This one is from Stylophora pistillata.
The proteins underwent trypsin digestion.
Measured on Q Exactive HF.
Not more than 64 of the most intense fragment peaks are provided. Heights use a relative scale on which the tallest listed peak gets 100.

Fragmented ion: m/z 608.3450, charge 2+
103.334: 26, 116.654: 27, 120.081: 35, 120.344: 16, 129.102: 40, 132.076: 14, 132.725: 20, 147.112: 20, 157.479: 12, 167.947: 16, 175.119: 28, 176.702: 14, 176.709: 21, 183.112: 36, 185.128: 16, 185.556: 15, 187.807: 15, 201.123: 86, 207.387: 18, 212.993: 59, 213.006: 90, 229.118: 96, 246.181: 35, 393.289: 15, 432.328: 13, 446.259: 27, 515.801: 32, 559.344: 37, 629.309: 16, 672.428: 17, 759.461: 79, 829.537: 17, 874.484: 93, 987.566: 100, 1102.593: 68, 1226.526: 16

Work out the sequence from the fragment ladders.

Precursor m/z 608.3450 at 2+ works out to 1214.675 Da neutral mass.

y ions in order from the C-terminus, measured from water plus a proton (19.018):
y1 147.112: +128.094 = K
y2 246.181: +99.069 = V
y4 446.259: +200.078 = a gap that could be A + E
y5 559.344: +113.085 = L/I
y6 672.428: +113.084 = L/I
y7 759.461: +87.033 = S
y8 874.484: +115.023 = D
y9 987.566: +113.082 = L/I
y10 1102.593: +115.027 = D
End of the y ladder to MH+: 113.09 = L/I

The steps fix LDLDSLL[200.078]VK, where a mass stands for residues that they leave open. Read L as L or I.

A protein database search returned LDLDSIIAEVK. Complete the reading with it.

200.078 = AE (calculated 200.080)
The peptide's calculated mass is 1214.676 Da.

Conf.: confident, 99%
Assigned peaks: 129.102 [y1-H2O+] | 147.112 [y1+] | 185.128 [int IA] | 201.123 [a2+] | 229.118 [b2+] | 246.181 [y2+] | 446.259 [y4+] | 559.344 [y5+] | 672.428 [y6+] | 759.461 [y7+] | 874.484 [y8+] | 987.566 [y9+] | 1102.593 [y10+]